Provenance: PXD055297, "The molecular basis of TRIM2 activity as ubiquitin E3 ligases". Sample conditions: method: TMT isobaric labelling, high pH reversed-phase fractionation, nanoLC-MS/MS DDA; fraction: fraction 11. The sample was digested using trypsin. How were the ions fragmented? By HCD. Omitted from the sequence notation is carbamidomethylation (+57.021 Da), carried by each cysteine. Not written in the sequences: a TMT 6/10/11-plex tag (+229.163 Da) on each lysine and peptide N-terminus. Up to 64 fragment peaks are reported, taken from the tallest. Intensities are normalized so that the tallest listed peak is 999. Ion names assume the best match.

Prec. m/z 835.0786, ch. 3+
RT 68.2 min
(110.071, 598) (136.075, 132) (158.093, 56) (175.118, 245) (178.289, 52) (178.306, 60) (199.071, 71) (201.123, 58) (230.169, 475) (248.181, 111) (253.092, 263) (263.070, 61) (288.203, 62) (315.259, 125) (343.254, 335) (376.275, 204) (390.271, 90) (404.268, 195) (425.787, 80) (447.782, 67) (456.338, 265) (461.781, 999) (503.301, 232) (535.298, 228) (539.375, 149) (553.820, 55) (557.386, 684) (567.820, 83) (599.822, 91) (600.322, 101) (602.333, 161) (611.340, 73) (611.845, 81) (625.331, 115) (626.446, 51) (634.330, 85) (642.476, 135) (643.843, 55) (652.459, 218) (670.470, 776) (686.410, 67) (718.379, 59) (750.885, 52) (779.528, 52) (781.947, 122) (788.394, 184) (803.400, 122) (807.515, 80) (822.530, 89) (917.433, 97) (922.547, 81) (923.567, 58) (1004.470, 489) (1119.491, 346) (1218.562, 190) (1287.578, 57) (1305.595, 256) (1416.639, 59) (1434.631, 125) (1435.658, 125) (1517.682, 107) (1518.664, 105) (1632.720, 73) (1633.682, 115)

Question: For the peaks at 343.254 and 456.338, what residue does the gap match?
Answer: The separation is 113.084, consistent with leucine or isoleucine (L/I) at residue mass 113.084.

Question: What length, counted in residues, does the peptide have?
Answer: The peptide has 19 residues.

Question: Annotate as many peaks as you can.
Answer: 175.118 [y1 +R]; 288.203 [y2 +L]; 625.331 [y5 +YSS]; 788.394 [y6 +Y]; 917.433 [y7 +E]; 1004.470 [y8 +S]; 1119.491 [y9 +D]; 1218.562 [y10 +V]; 1305.595 [y11 +S]; 1434.631 [y12 +E]; 343.254 [b1 +L]; 456.338 [b2 +I]; 557.386 [b3 +T]; 670.470 [b4 +L]; 404.268 [b5^2 +H]; 922.547 [b6 +D]; 461.781 [b6^2]; 535.298 [b7^2 +M(+15.99)]; 599.822 [b8^2 +E]; 158.093 [y1-17]; 1287.578 [y11-18]; 1416.639 [y12-18]; 1517.682 [y13-64]; 539.375 [b3-18]; 652.459 [b4-18]; 634.330 [b9-18^2]; 315.259 [a1]; 642.476 [a4]; 201.123 [int. SL]; 253.092 [int. HD]; 263.070 [int. DM(+15.99)]; 110.071 [immonium H]; 136.075 [immonium Y]; 230.169 [intact tag]; 600.322 [b8^2+i]

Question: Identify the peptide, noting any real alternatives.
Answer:
1. LITLHDM(+15.99)ESVDSEYYSSLR	99%

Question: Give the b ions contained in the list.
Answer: b1, b2, b3, b4, b5, b6, b7 and b8.